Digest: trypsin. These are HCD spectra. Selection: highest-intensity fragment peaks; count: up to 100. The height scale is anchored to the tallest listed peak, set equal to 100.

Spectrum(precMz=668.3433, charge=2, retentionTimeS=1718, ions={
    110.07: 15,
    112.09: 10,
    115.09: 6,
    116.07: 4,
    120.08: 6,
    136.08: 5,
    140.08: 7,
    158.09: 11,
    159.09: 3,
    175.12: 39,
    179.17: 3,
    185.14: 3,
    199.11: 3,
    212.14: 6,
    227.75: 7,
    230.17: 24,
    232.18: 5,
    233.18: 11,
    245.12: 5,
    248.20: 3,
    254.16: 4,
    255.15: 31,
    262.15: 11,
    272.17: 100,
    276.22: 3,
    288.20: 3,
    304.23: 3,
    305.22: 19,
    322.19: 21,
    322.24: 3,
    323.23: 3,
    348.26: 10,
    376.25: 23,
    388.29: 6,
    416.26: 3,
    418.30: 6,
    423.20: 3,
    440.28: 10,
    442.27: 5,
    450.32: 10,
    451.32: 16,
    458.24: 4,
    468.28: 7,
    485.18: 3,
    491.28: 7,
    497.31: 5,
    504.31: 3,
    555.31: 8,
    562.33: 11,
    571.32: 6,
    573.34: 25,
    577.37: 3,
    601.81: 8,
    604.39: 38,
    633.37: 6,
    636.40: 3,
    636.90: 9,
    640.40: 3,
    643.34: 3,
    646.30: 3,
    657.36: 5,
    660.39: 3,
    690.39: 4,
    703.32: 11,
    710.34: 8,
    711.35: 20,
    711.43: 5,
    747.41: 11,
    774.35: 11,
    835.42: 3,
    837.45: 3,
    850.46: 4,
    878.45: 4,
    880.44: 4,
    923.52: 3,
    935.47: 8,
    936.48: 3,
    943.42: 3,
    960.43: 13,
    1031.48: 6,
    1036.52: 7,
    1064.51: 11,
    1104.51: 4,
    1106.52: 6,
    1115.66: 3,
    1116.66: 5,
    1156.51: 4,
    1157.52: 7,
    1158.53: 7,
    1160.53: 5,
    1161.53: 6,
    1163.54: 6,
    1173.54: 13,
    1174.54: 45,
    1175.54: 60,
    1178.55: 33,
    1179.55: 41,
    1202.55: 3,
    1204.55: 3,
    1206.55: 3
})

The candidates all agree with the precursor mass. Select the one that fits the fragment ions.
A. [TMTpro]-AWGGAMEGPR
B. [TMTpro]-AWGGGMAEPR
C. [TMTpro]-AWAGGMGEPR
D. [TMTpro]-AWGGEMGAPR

Best fit: C
How many b and y ions does each candidate match? 10 for A, 8 for B, 15 for C and 7 for D.

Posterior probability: 99%
Fragment annotation: 112.09 Imm-R-NH3, 158.09 y1-NH3, 159.09 Imm-W, 175.12 y1, 254.16 y2-H2O, 255.15 y2-NH3, 272.17 y2, 305.22 whole tag, 348.26 a1, 376.25 b1, 458.24 y4, 562.33 b2, 633.37 b3, 646.30 y6, 690.39 b4, 703.32 y7, 747.41 b5, 774.35 y8, 850.46 a6, 878.45 b6, 935.47 b7, 943.42 y9-NH3, 960.43 y9, 1036.52 a8, 1064.51 b8